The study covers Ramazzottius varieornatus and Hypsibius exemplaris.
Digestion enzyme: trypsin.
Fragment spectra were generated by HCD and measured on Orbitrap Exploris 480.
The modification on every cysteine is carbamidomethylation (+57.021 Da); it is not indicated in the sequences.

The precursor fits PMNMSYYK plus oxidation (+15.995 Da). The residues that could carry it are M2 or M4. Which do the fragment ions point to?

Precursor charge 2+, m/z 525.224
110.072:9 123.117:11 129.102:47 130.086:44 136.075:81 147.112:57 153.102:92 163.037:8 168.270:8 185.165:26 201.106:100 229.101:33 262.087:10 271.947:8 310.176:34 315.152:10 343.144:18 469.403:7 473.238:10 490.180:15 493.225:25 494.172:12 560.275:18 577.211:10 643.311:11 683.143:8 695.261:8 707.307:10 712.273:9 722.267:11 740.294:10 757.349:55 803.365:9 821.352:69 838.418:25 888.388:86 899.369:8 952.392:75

The fragment evidence, b2 at 229.101, b3 at 343.144 and y6 at 821.352, agrees with M4 but not with M2. The modification sits at M4, so the peptide is PMNM[Oxidation]SYYK.

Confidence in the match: near certain
Peaks accounted for: y1 147.112; y2 310.176; y3 473.238; y4 560.275; y5 707.307; y6 821.352; y7 952.392; b2 229.101; b3 343.144; b4 490.180; b5 577.211; y1-H2O 129.102; y1-NH3 130.086; y5-CH4SO 643.311; y6-CH4SO 757.349; y7-CH4SO 888.388; b6-H2O 722.267; a2 201.106; a3 315.152; p-CH4SO++ 493.225; int. NM[Oxidation] 262.087; imm(Y) 136.075